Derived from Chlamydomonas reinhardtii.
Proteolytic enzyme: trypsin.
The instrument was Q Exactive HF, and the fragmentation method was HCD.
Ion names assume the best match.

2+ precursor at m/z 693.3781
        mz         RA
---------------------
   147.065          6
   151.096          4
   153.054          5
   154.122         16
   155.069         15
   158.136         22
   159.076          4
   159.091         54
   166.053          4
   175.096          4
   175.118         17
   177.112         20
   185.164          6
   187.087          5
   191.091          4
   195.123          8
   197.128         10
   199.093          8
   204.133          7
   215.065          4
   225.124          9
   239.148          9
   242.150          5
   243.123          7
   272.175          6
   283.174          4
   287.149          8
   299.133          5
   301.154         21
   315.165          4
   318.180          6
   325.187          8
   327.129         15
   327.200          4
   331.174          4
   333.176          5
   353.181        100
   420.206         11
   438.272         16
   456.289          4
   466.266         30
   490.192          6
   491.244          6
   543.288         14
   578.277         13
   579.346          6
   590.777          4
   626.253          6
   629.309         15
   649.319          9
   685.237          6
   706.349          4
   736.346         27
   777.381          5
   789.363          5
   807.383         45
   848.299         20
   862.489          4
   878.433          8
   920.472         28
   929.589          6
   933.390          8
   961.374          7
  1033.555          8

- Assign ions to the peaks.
  y2 +GK (204.133), y3 +E (333.176), y4 +S (420.206), y5 +A (491.244), y6 +S (578.277), y7 +A (649.319), y8 +S (736.346), y9 +A (807.383), y10 +L (920.472), y11 +I (1033.555), b2 +[Gln->pyro-Glu]-QL (225.124), b3 +Q (353.181), b4 +I (466.266), b5 +L (579.346), y3-H2O (315.165), y9-H2O (789.363), a2 (197.128), a3 (325.187), a4 (438.272), int(AS) (159.076), int(LQ) (242.150)

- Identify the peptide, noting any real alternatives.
  #1 [Gln->pyro-Glu]-QLQILASASASEGK (confidence 90%)

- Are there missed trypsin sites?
  Count: 0.

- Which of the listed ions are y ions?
  y2, y3, y4, y5, y6, y7, y8, y9, y10 and y11.